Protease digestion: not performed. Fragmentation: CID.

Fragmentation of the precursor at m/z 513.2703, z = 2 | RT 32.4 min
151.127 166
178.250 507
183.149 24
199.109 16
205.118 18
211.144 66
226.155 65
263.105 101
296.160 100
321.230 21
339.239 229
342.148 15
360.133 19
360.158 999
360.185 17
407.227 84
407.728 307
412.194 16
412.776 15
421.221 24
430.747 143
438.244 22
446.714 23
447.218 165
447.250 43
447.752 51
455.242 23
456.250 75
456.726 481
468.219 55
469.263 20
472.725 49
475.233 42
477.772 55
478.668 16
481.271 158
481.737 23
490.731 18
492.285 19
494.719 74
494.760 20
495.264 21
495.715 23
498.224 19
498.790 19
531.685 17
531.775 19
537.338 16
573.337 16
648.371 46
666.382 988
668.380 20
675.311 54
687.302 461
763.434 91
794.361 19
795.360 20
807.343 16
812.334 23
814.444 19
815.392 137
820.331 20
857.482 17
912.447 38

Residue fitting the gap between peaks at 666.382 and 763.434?
Delta = 97.052; match: proline (P) (residue mass 97.053).

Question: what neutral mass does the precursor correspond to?
1024.526 Da, from (m/z − 1.00728) × 2.

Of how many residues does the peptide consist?
9 residues in total.

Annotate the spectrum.
263.11,y2 +PM(ox)
360.16,y3 +P
687.30,y6 +PTE
815.39,y7 +K
912.45,y8 +P
456.73,y8²⁺
211.14,b2 +LP
339.24,b3 +K
537.34,b5 +PT
666.38,b6 +E
763.43,b7 +P
430.75,b8²⁺ +P
199.11,y2-CH4SO
296.16,y3-CH4SO
342.15,y3-H2O
321.23,b3-H2O
648.37,b6-H2O
183.15,a2
481.27,prec-CH4SO²⁺
226.16,PK internal

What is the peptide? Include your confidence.
1. LPKPTEPPM(ox): very high

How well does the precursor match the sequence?
Using the theoretical m/z of 513.2704, one obtains an error of -0.3 ppm.

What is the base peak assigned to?
The annotation at m/z 360.158 is y3, which stands for the last 3 residues (PPM), charge 1+.

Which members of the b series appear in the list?
b2, b3, b5, b6, b7 and b8.